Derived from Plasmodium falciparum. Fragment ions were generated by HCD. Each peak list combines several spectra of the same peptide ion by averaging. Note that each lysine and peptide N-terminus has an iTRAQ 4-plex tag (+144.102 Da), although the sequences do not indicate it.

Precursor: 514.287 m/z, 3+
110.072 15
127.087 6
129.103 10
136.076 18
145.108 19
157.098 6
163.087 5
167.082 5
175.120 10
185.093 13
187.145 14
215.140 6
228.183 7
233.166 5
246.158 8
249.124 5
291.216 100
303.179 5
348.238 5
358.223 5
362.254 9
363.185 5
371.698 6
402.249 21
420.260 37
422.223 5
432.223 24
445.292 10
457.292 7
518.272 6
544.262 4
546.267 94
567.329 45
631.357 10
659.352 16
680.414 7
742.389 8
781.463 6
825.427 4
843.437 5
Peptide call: TGENITTLFEK
ID confidence: firm, 99%
Modifications: only the fixed ones | Formula: C63[13C]6H113N15[15N]2O22 | Calculated monoisotopic mass: 1539.8388 Da | Matched intensity: 72% | Bonds covered: 10 of 10 | Taxon: Plasmodium falciparum
Identified fragments: 145.108 is cleaved tag, 187.145 is IT-CO internal, 215.140 is IT internal, 246.158 is b1, 291.216 is y1, 303.179 is b2, 402.249 is y2-H2O, 420.260 is y2, 432.223 is b3, 518.272 is a4, 546.267 is b4, 567.329 is y3, 631.357 is a5, 659.352 is b5, 680.414 is y4, 742.389 is b6-H2O, 781.463 is y5, 843.437 is b7-H2O